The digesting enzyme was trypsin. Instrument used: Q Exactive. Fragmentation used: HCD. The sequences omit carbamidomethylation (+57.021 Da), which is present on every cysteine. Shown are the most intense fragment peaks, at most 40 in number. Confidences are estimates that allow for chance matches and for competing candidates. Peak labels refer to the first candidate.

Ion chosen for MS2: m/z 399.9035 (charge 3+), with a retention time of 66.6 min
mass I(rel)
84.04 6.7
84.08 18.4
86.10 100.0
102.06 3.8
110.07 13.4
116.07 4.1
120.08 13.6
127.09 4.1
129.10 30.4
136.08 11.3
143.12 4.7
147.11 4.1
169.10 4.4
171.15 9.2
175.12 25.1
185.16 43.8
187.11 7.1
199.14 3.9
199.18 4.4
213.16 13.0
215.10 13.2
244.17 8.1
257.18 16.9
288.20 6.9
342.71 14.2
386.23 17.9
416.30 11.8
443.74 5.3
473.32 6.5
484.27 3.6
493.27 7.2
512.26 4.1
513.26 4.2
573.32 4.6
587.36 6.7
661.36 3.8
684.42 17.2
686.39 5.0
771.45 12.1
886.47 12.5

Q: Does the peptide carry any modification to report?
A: None to report.

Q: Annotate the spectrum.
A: 175.12 is y1 +R; 416.30 is y3 +LK; 473.32 is y4 +G; 587.36 is y5 +N; 684.42 is y6 +P; 342.71 is y6²⁺; 771.45 is y7 +S; 386.23 is y7²⁺; 886.47 is y8 +D; 443.74 is y8²⁺; 493.27 is y9²⁺ +V; 213.16 is b2 +IV; 484.27 is y9-H2O²⁺; 185.16 is a2; 171.15 is internal VV-CO; 187.11 is internal VD-CO; 199.14 is internal VV; 215.10 is internal VD; 84.08 is immonium K-NH3; 86.10 is immonium L/I

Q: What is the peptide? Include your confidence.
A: IVVDSPNGLKR (confident)

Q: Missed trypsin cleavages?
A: 1, after K10.

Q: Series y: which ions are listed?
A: y1, y3, y4, y5, y6, y7, y8 and y9.

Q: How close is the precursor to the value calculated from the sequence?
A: From the calculated m/z, 399.9032, an error of +0.8 ppm follows.